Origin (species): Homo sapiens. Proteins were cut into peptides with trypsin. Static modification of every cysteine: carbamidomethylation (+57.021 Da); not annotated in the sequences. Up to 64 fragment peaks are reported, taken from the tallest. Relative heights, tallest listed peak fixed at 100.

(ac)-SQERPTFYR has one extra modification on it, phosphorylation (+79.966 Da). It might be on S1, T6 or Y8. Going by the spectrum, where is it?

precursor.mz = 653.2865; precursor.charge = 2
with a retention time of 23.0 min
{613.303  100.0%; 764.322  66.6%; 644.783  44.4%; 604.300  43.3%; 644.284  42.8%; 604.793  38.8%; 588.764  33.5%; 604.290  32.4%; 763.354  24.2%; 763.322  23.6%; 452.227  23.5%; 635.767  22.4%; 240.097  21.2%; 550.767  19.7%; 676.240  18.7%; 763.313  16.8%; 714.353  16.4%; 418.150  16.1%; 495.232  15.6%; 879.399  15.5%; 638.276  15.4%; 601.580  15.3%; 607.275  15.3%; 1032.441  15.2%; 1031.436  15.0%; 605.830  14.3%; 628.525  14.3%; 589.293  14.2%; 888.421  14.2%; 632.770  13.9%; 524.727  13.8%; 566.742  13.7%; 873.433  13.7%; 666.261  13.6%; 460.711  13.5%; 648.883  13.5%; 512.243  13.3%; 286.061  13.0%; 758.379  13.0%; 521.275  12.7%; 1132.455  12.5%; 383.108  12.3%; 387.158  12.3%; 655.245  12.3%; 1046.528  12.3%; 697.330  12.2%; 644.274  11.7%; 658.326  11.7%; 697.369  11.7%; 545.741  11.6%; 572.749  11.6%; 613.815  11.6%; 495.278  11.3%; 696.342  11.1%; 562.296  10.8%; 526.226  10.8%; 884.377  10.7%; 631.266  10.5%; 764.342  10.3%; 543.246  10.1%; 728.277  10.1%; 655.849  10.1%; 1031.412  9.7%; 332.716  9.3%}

Y8 accounts for y2 at 418.150 and b7 at 888.421, which T6 cannot do. Evidence: y2 at 418.150, y8 2+ at 588.764 and y5 at 763.313. Fits Y8. Does not fit S1. The peptide is (ac)-SQERPTFY(ph)R; the site is Y8.

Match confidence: 99%
What each peak is: b2-H2O = 240.097 | b3 = 387.158 | y2 = 418.150 | y7 2+ = 524.727 | b4-NH3 = 526.226 | b4 = 543.246 | y8 2+ = 588.764 | precursor-H3PO4 2+ = 604.300 | precursor-H2O 2+ = 644.284 | precursor-NH3 2+ = 644.783 | y4 = 666.261 | y5 = 763.313 | b7 = 888.421 | y7-NH3 = 1031.436 | y7-NH3 M+1 = 1032.441